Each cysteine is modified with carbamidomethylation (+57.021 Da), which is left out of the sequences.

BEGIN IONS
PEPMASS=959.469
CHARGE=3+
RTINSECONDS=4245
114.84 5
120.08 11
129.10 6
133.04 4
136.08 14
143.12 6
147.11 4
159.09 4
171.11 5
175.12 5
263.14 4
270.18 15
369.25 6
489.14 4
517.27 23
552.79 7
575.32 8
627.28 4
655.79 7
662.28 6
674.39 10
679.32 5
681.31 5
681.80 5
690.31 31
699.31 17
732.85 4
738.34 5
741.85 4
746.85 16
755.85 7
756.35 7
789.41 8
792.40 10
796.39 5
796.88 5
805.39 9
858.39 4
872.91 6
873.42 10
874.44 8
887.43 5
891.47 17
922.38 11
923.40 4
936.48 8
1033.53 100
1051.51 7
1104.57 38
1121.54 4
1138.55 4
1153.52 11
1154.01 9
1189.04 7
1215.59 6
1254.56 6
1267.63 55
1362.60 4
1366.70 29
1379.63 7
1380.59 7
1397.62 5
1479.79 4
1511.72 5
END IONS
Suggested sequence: QHQGLDIVCSDGSIVYAPFDVTLEGR - 99%
Modified residues: only the fixed ones
Molecular formula: C125H194N34O42S
Matched intensity: 74%
Bond coverage: 16 of 25
Fragment assignments:
m/z 175.12: y1
m/z 575.32: y5
m/z 674.39: y6
m/z 789.41: y7
m/z 936.48: y8
m/z 1033.53: y9
m/z 517.27: y9 2+
m/z 1104.57: y10
m/z 552.79: y10 2+
m/z 1267.63: y11
m/z 1366.70: y12
m/z 1479.79: y13
m/z 679.32: b6
m/z 792.40: b7
m/z 891.47: b8
m/z 1051.51: b9
m/z 627.28: b11 2+
m/z 655.79: b12 2+
m/z 1397.62: b13
m/z 699.31: b13 2+
m/z 755.85: b14 2+
m/z 805.39: b15 2+
m/z 874.44: b8-NH3
m/z 1380.59: b13-NH3
m/z 690.31: b13-H2O 2+
m/z 746.85: b14-H2O 2+
m/z 796.39: b15-H2O 2+
m/z 796.88: b15-NH3 2+
m/z 143.12: GL-CO internal
m/z 171.11: GL internal
m/z 263.14: VY internal
m/z 120.08: immonium F
m/z 133.04: immonium C(cam)
m/z 136.08: immonium Y
m/z 756.35: b14 2+ M+1

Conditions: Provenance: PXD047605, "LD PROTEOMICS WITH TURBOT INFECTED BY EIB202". The sample material stems from Scophthalmus maximus. Sample details: material: liver lipid droplets; time: 48 hours post-injection; treatment: PBS injection (control). The peptides come from proteins digested with trypsin. Acquired on Q Exactive HF with HCD.